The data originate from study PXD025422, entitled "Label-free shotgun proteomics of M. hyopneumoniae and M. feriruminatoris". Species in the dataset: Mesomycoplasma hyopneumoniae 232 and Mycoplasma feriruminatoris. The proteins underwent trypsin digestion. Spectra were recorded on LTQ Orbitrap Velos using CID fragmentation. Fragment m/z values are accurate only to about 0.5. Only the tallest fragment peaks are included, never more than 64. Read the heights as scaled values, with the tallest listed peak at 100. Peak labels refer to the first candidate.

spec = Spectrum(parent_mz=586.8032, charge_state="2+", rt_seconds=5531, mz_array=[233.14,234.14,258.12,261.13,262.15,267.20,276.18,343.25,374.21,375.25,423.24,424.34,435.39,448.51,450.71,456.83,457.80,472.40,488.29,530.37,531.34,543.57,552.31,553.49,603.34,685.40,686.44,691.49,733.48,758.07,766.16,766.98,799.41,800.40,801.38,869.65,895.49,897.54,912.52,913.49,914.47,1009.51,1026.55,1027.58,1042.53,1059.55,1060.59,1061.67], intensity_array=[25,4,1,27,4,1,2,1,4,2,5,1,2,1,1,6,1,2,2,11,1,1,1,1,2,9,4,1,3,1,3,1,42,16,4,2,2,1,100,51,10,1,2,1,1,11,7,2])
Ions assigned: 276.18 y2, 423.24 y3, 685.40 y5, 799.41 y6, 912.52 y7, 456.83 y7++, 1059.55 y8, 530.37 y8++, 261.13 b2, 374.21 b3, 488.29 b4, 603.34 b5, 1026.55 b8, 895.49 y7-NH3, 733.48 b6-NH3, 233.14 a2, 424.34 y3 isotope, 686.44 y5 isotope, 800.40 y6 isotope, 913.49 y7 isotope, 1060.59 y8 isotope
Proposed sequence: IFINDFFEK
Estimated probability: 99%
Other candidates: none
Mods: none; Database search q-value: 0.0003; Protein: GGDEF domain-containing protein (mhp666, Q5ZZP1); Location: 198-206; Protein's organism: Mesomycoplasma hyopneumoniae; Order not shown by the fragments: none